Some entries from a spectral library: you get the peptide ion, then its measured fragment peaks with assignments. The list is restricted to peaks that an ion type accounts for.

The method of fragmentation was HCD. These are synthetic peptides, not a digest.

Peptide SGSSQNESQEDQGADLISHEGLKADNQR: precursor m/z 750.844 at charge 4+
mass=145.061, height=5 b2 / mass=216.098, height=13 int. SQ / mass=232.093, height=7 b3 /
mass=244.093, height=16 int. NE / mass=301.114, height=9 b4-H2O / mass=345.140, height=6 int. ESQ /
mass=355.123, height=6 int. QED-H2O / mass=373.135, height=4 int. QED / mass=417.220, height=8 y3 /
mass=429.174, height=6 b5-H2O / mass=447.183, height=9 b5 / mass=544.208, height=5 b6-NH3 /
mass=561.224, height=6 b6 / mass=575.295, height=12 y16^3+ / mass=584.302, height=6 y10^2+ /
mass=603.287, height=5 y5 / mass=617.979, height=4 y17^3+ / mass=627.813, height=26 y11^2+ /
mass=656.329, height=12 y18^3+ / mass=672.256, height=6 b7-H2O / mass=673.246, height=9 b7-NH3 /
mass=684.356, height=25 y12^2+ / mass=690.268, height=12 b7 / mass=699.343, height=7 y19^3+ /
mass=731.383, height=5 y6 / mass=740.899, height=14 y13^2+ / mass=741.401, height=17 y13^2+ 13C /
mass=746.590, height=11 parent-NH3^4+ / mass=746.839, height=10 parent-NH3^4+ 13C / mass=771.035, height=14 y21^3+ /
mass=777.302, height=4 b8 / mass=798.411, height=35 y14^2+ / mass=833.930, height=16 y15^2+ /
mass=852.066, height=9 y23^3+ / mass=853.444, height=5 y16-H2O^2+ / mass=853.934, height=5 y16-NH3^2+ /
mass=862.440, height=100 y16^2+ / mass=887.345, height=4 b9-H2O / mass=888.342, height=5 b9-NH3 /
mass=901.484, height=6 y8 / mass=905.357, height=5 b9 / mass=917.953, height=8 y17-NH3^2+ /
mass=926.474, height=9 y17^2+ / mass=975.465, height=5 y18-NH3^2+ / mass=983.986, height=25 y18^2+ /
mass=1034.406, height=8 b10 / mass=1039.486, height=4 y19-H2O^2+ / mass=1039.999, height=6 y19-NH3^2+ /
mass=1048.505, height=13 y19^2+
Estimated confidence: firm, 99%

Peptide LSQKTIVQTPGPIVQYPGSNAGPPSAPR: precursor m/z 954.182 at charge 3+
mass=228.135, height=5 int. VQ / mass=272.171, height=5 y2 / mass=312.676, height=3 y6^2+ /
mass=329.185, height=2 b3 / mass=343.208, height=3 y3 / mass=365.218, height=9 int. PGPI /
mass=438.271, height=3 int. PIVQ / mass=457.280, height=2 b4 / mass=464.287, height=8 int. PGPIV /
mass=527.296, height=3 y5 / mass=545.771, height=2 y12-NH3^2+ / mass=554.281, height=37 y12^2+ /
mass=558.324, height=4 b5 / mass=592.346, height=11 int. PGPIVQ / mass=624.347, height=12 y6 /
mass=635.812, height=14 y13^2+ / mass=653.400, height=5 b6-H2O / mass=671.408, height=9 b6 /
mass=681.368, height=16 y7 / mass=731.934, height=4 b14^2+ / mass=752.399, height=6 y8 /
mass=770.477, height=12 b7 / mass=786.957, height=3 b15-H2O^2+ / mass=787.459, height=3 b15-H2O^2+ 13C /
mass=795.964, height=3 b15^2+ / mass=796.463, height=5 b15^2+ 13C / mass=854.444, height=3 y17^2+ /
mass=866.448, height=5 y9 / mass=868.490, height=6 b16-H2O^2+ / mass=877.498, height=6 b16^2+ /
mass=881.515, height=2 b8-NH3 / mass=898.537, height=10 b8 / mass=922.974, height=3 y19-NH3^2+ /
mass=931.482, height=24 y19^2+ / mass=981.572, height=7 b9-H2O / mass=982.010, height=6 y20^2+ /
mass=999.583, height=18 b9 / mass=1010.499, height=6 y11 / mass=1090.531, height=3 y12-NH3 /
mass=1107.554, height=100 y12 / mass=1153.659, height=5 b11 / mass=1270.616, height=20 y13 /
mass=1363.789, height=4 b13 / mass=1381.651, height=3 y14-NH3 / mass=1398.675, height=12 y14 /
mass=1462.869, height=3 b14 / mass=1497.750, height=5 y15 / mass=1753.977, height=4 b16
Estimated confidence: firm, 99%

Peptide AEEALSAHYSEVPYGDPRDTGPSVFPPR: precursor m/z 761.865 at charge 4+
mass=110.071, height=2 H immonium / mass=120.081, height=2 F immonium / mass=136.076, height=1 Y immonium /
mass=155.081, height=3 int. GP / mass=173.092, height=10 a2 / mass=175.119, height=2 y1 /
mass=201.087, height=12 b2 / mass=233.128, height=4 int. PY-CO / mass=261.122, height=2 int. PY /
mass=272.171, height=1 y2 / mass=330.129, height=3 b3 / mass=352.198, height=2 y3-NH3 /
mass=369.227, height=4 y3 / mass=401.167, height=2 b4 / mass=433.171, height=8 int. PYGD /
mass=516.296, height=3 y4 / mass=517.206, height=1 int. HYSE / mass=586.624, height=5 y16^3+ /
mass=654.349, height=2 y12-H2O^2+ / mass=654.842, height=2 y12-NH3^2+ / mass=663.351, height=100 y12^2+ /
mass=702.402, height=1 y6 / mass=749.377, height=3 y14^2+ / mass=774.342, height=2 b14^2+ /
mass=809.381, height=2 b8 / mass=830.909, height=6 y15^2+ / mass=870.927, height=1 y16-NH3^2+ /
mass=879.434, height=26 y16^2+ / mass=905.779, height=1 y25^3+ / mass=928.965, height=2 y17^2+ /
mass=948.801, height=2 y26^3+ / mass=957.500, height=3 y9 / mass=972.445, height=2 b9 /
mass=993.504, height=1 y18^2+ / mass=1037.003, height=3 y19^2+ / mass=1059.457, height=1 b10 /
mass=1118.540, height=3 y20^2+ / mass=1170.499, height=2 b11-H2O / mass=1188.520, height=7 b11 /
mass=1287.589, height=5 b12
Estimated confidence: firm, 99%

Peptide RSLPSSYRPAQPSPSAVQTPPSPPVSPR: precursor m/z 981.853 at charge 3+
mass=112.086, height=12 R-NH3 immonium / mass=157.096, height=10 int. PS-CO / mass=157.109, height=15 y1-H2O /
mass=167.080, height=10 int. PS-H2O / mass=175.119, height=13 y1 / mass=185.092, height=18 int. PS /
mass=227.114, height=14 b2-NH3 / mass=255.144, height=20 y2-NH3 / mass=256.128, height=11 int. PSA /
mass=272.172, height=20 y2 / mass=282.145, height=16 int. PSP / mass=294.182, height=9 int. PPV /
mass=297.156, height=10 int. PAQ / mass=326.692, height=11 y6^2+ / mass=329.228, height=14 a3 /
mass=357.225, height=14 b3 / mass=359.204, height=10 y3 / mass=381.212, height=17 int. SPPV /
mass=467.262, height=26 y9^2+ / mass=474.257, height=12 b8^2+ / mass=622.329, height=14 b11^2+ /
mass=635.353, height=19 y6-NH3 / mass=652.378, height=34 y6 / mass=739.406, height=10 y7 /
mass=819.421, height=13 y8-NH3 / mass=836.465, height=33 y8 / mass=841.931, height=11 b16^2+ /
mass=842.433, height=13 y17-NH3^2+ / mass=891.472, height=15 b17^2+ / mass=916.489, height=15 y9-NH3 /
mass=930.479, height=24 b8-NH3 / mass=933.514, height=100 y9 / mass=941.502, height=12 y19-H2O^2+ /
mass=955.492, height=17 b18^2+ / mass=975.835, height=14 parent-H2O^3+ / mass=976.183, height=53 parent-NH3^3+ /
mass=997.026, height=12 b19-H2O^2+ / mass=997.512, height=12 b19-NH3^2+ / mass=1006.025, height=17 b19^2+ /
mass=1034.575, height=17 y10 / mass=1098.568, height=11 b10-NH3 / mass=1146.597, height=15 b22^2+ /
mass=1162.606, height=16 y11 / mass=1226.631, height=23 b11-NH3 / mass=1294.178, height=15 y25^2+ /
mass=1394.206, height=13 y27^2+ / mass=1700.925, height=9 y17
Estimated confidence: firm, 99%

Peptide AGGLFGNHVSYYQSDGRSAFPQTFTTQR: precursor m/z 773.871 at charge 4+
mass=110.071, height=16 H immonium / mass=120.081, height=67 F immonium / mass=129.066, height=18 b2 /
mass=136.076, height=66 Y immonium / mass=175.119, height=28 y1 / mass=186.088, height=32 b3 /
mass=226.119, height=36 int. PQ / mass=271.176, height=58 a4 / mass=299.172, height=18 b4 /
mass=309.130, height=12 int. GNH / mass=327.167, height=11 int. PQT / mass=404.225, height=26 y3 /
mass=456.197, height=11 int. FGNH / mass=480.749, height=18 y8-H2O^2+ / mass=481.245, height=20 y8-NH3^2+ /
mass=489.754, height=31 y8^2+ / mass=505.273, height=71 y4 / mass=652.342, height=70 y5 /
mass=748.884, height=59 y13^2+ / mass=753.390, height=100 y6 / mass=806.395, height=19 y14^2+ /
mass=840.909, height=16 y15-H2O^2+ / mass=841.404, height=22 y15-NH3^2+ / mass=849.914, height=65 y15^2+ /
mass=853.435, height=21 b9 / mass=864.419, height=13 y7-NH3 / mass=881.448, height=23 y7 /
mass=904.939, height=11 y16-H2O^2+ / mass=913.945, height=46 y16^2+ / mass=922.452, height=11 b10-H2O /
mass=940.461, height=18 b10 / mass=975.948, height=10 b19-NH3^2+ / mass=978.501, height=29 y8 /
mass=984.453, height=32 b19^2+ / mass=995.475, height=29 y17^2+ / mass=1057.990, height=58 b20^2+ /
mass=1068.502, height=11 y18-NH3^2+ / mass=1077.007, height=12 y18^2+ / mass=1085.511, height=11 b11-H2O /
mass=1111.527, height=12 y19-H2O^2+ / mass=1112.012, height=19 y19-NH3^2+ / mass=1120.530, height=44 y19^2+
Estimated confidence: firm, 99%